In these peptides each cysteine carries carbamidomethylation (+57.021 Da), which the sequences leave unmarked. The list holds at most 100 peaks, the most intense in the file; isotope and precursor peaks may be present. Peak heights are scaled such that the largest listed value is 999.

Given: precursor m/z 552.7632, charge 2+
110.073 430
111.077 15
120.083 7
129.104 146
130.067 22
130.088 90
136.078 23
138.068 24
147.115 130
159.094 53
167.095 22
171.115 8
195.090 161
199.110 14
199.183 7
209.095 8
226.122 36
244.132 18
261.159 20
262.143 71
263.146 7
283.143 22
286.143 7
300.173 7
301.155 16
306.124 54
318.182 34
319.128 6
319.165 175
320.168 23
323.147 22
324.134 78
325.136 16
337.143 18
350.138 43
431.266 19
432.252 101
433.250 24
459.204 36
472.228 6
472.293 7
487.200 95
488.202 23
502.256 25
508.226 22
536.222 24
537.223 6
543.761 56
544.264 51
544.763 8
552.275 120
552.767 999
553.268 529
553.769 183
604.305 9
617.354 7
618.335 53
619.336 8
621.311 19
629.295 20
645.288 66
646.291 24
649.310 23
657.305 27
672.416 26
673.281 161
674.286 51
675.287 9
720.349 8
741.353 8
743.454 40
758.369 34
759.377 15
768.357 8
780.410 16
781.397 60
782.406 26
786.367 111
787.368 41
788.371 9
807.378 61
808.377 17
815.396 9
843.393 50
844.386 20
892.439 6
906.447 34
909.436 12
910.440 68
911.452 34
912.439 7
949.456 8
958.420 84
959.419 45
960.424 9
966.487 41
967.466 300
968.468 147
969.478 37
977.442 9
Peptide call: HGEYWLGN(+0.98)K
Posterior probability: 99%
Not ruled out: none close
Modified residues: deamidation on N8; Matched intensity: 86%; Backbone bonds with an ion: 8 of 8; Protein: Fibrinogen-like protein 1 (FGL1, Q08830); Neutral mass: 1103.512 Da; Stretches of unproven order: none
Peak identities: p++ = 552.767, p++ 13C = 553.268, Imm-H = 110.073, y8 = 967.466, p++ 13C2 = 553.769, y3 = 319.165, b5 = 673.281, b2 = 195.090, y8 13C = 968.468, y1-H2O = 129.104, y1 = 147.115, b6 = 786.367, y4 = 432.252, b4 = 487.200, y1-NH3 = 130.088, b8 = 958.420, b3 = 324.134, y2 = 262.143, y7 = 910.440, a5 = 645.288, y6 = 781.397, p-H2O++ = 543.761, b3-H2O = 306.124, y5 = 618.335, Imm-W = 159.094, p-H2O++ 13C = 544.264, b5 13C = 674.286, b7 = 843.393, b8 13C = 959.419, GEY internal = 350.138, b6 13C = 787.368, y8 13C2 = 969.478, a4 = 459.204, a6 = 758.369, y6 13C = 782.406, GEYW internal = 536.222, a5 13C = 646.291, b4 13C = 488.202, y3 13C = 320.168, Imm-Y = 136.078, a2 = 167.095, y2-H2O = 244.132, b5++ = 337.143, y5-NH3++ = 301.155, b3 13C = 325.136, Imm-H 13C = 111.077, a6 13C = 759.377, b6 13C2 = 788.371, b8 13C2 = 960.424, a7 = 815.396, b5 13C2 = 675.287, b6-H2O = 768.357, p-H2O++ 13C2 = 544.763, LG internal = 171.115, y5 13C = 619.336, y8-H2O = 949.456, y2 13C = 263.146, WL internal = 300.173, LGN(+0.98) internal = 286.143, WLGN(+0.98) internal = 472.228, GEYW internal 13C = 537.223, y7-H2O = 892.439

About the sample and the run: The sample under study is from Homo sapiens. Digestion: trypsin. Fragmentation was carried out by HCD.